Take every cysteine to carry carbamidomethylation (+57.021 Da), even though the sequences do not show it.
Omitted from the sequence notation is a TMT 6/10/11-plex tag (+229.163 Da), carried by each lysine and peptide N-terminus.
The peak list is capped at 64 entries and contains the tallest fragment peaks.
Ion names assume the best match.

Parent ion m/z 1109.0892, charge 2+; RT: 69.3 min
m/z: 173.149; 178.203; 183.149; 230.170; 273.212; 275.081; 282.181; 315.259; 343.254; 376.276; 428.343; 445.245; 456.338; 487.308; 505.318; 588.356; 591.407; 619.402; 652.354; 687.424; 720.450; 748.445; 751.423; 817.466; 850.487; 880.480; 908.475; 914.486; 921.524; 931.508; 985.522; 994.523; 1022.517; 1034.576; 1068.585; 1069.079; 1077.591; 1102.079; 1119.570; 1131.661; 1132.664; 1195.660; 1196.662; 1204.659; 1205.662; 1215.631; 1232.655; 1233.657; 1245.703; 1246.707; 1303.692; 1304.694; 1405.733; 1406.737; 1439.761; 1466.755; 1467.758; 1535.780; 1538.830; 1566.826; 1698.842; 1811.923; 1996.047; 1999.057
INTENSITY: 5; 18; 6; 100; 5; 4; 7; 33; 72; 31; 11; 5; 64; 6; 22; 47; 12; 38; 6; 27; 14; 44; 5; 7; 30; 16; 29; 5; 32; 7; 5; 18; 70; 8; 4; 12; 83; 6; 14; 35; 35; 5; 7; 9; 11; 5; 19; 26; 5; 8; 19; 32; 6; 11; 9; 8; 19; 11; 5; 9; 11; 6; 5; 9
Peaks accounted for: 230.170 (whole tag) | 275.081 (int CN) | 282.181 (int PIA) | 315.259 (a1) | 343.254 (b1) | 376.276 (y1) | 428.343 (a2) | 445.245 (int PIAY) | 456.338 (b2) | 487.308 (y2-H2O) | 505.318 (y2) | 588.356 (y3-CH4SO) | 591.407 (a3) | 619.402 (b3) | 652.354 (y3) | 687.424 (y4-CH4SO) | 720.450 (a4) | 748.445 (b4) | 751.423 (y4) | 850.487 (y5-CH4SO) | 880.480 (a5) | 908.475 (b5) | 914.486 (y5) | 921.524 (y6-CH4SO) | 985.522 (y6) | 994.523 (a6) | 1022.517 (b6) | 1119.570 (b7) | 1131.661 (y8-CH4SO) | 1132.664 (y8-CH4SO isotope) | 1195.660 (y8) | 1196.662 (y8 isotope) | 1204.659 (a8) | 1205.662 (a8 isotope) | 1215.631 (b8-NH3) | 1232.655 (b8) | 1233.657 (b8 isotope) | 1245.703 (y9-CH4SO) | 1303.692 (b9) | 1405.733 (y10-CH4SO) | 1466.755 (b10)
Candidate sequences:
1. LLYECNPIAYVM[Oxidation]EK	0.99
Formula: C95[13C]8H163N19[15N]2O28S2 | Theoretical neutral mass: 2216.1627 Da | Error: +0.5 ppm | Share of listed intensity explained: 76% | Bonds covered: 13 of 13 | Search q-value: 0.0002 | Measured neutral mass: 2216.164 Da | Order not shown by the fragments: none

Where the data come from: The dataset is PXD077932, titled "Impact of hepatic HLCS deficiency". The sample is from Mus musculus. Experimental condition: run type: fraction series; material: liver; genotype: Hlcs floxed; time: 24 h fasted; tmt mix: eGFP-injected control and iCre-injected Hlcs liver knockout; fraction: 10. Cleaved with trypsin. Instrument used: Orbitrap Fusion Lumos. Fragmentation used: HCD.